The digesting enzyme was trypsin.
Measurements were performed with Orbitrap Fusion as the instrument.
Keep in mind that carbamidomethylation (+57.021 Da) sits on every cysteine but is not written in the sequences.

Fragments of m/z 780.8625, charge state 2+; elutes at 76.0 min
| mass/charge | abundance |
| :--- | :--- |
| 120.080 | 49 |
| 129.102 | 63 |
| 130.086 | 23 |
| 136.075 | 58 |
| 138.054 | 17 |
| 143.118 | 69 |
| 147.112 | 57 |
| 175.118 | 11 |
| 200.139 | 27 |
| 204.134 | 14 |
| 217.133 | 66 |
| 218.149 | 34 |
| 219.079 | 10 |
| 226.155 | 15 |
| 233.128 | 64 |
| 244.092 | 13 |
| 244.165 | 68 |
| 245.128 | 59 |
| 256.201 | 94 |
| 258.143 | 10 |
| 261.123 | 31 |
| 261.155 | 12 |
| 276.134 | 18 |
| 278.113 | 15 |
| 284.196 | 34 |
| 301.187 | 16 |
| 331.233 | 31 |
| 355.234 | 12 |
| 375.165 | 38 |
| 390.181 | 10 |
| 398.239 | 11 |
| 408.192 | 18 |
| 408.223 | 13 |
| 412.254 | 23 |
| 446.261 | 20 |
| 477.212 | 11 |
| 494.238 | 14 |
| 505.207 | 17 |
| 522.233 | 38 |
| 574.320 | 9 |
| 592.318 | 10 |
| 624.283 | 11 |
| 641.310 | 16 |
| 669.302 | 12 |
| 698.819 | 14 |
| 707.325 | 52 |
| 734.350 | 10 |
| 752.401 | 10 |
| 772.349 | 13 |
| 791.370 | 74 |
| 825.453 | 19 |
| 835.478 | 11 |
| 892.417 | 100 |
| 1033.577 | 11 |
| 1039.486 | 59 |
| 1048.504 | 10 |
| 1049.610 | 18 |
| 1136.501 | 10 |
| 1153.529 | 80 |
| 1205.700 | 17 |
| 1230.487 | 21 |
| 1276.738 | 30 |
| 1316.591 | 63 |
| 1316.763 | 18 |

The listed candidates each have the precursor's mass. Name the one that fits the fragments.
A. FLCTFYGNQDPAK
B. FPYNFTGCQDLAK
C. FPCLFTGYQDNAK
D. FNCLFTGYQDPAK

Chosen: B (FPYNFTGCQDLAK).

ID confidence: 0.99
Peak assignments: {"F immonium": 120.080, "y1-H2O": 129.102, "y1-NH3": 130.086, "Y immonium": 136.075, "y1": 147.112, "y2-H2O": 200.139, "a2": 217.133, "y2": 218.149, "int PY-CO": 233.128, "int QD": 244.092, "b2": 245.128, "int PY": 261.123, "int YN": 278.113, "y3": 331.233, "int PYN": 375.165, "b3-H2O": 390.181, "b3": 408.192, "y4": 446.261, "a4": 494.238, "b4-NH3": 505.207, "b4": 522.233, "y5": 574.320, "a5": 641.310, "b5": 669.302, "y12-NH3++": 698.819, "y12++": 707.325, "y6": 734.350, "precursor-NH3++": 772.349, "y7": 791.370, "y8": 892.417, "y9": 1039.486, "y10-NH3": 1136.501, "y10": 1153.529, "b10": 1230.487, "y11": 1316.591}